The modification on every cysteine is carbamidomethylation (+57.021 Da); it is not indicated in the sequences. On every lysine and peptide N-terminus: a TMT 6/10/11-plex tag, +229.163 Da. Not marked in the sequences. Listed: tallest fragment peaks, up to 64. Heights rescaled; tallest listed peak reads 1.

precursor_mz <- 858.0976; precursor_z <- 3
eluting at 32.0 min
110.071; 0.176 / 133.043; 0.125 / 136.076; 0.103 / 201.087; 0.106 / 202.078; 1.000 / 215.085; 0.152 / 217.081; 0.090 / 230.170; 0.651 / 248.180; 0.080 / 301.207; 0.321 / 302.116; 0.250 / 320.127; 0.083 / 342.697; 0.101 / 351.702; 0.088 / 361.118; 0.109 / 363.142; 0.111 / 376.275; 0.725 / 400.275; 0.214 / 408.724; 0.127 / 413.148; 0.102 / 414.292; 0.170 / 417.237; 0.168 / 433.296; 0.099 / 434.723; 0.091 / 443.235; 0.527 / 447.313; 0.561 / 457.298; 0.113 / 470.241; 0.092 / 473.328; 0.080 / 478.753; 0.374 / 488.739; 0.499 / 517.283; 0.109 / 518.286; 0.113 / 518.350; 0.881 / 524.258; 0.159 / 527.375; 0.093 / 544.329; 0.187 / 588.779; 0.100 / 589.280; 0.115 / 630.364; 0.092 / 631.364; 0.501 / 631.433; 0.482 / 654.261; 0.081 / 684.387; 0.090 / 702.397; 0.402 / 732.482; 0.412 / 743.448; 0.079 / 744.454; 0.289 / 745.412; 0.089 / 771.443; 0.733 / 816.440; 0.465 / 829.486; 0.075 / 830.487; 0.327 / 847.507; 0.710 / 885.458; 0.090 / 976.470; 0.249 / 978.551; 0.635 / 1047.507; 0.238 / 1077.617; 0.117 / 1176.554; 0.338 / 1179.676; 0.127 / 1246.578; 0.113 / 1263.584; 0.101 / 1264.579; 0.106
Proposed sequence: AVGSSANCAESMTVMN(deam)TIAAK (prob. 99%)
Monoisotopic mass: 2571.2748 Da | Mass error: -1.5 ppm | Explained intensity: 59% | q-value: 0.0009
Annotated peaks:
m/z 376.275: y1
m/z 447.313: y2
m/z 518.350: y3
m/z 631.433: y4
m/z 732.482: y5
m/z 847.507: y6
m/z 978.551: y7
m/z 1077.617: y8
m/z 301.207: b1
m/z 400.275: b2
m/z 457.298: b3
m/z 544.329: b4
m/z 631.364: b5
m/z 702.397: b6
m/z 816.440: b7
m/z 976.470: b8
m/z 1047.507: b9
m/z 1176.554: b10
m/z 1263.584: b11
m/z 830.487: y6-NH3
m/z 684.387: b6-H2O
m/z 201.087: int(AE)
m/z 217.081: int(ES)
m/z 302.116: int(SMT-H2O)
m/z 320.127: int(SMT)
m/z 361.118: int(CAE)
m/z 133.043: immonium C(cam)
m/z 230.170: intact tag
m/z 1264.579: b11 isotope

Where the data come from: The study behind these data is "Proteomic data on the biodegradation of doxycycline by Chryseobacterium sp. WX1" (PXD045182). Source organism: Chryseobacterium sp. P567. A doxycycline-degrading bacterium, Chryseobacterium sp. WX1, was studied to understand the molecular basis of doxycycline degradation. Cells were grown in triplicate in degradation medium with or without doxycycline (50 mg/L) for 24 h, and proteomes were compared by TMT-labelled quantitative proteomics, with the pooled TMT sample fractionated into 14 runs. Experimental condition: strain: WX1; material: cells; time: 24 h; medium: doxycycline degradation medium. Proteins were subjected to digestion with trypsin. Recorded with HCD fragmentation (instrument: Orbitrap Exploris 480).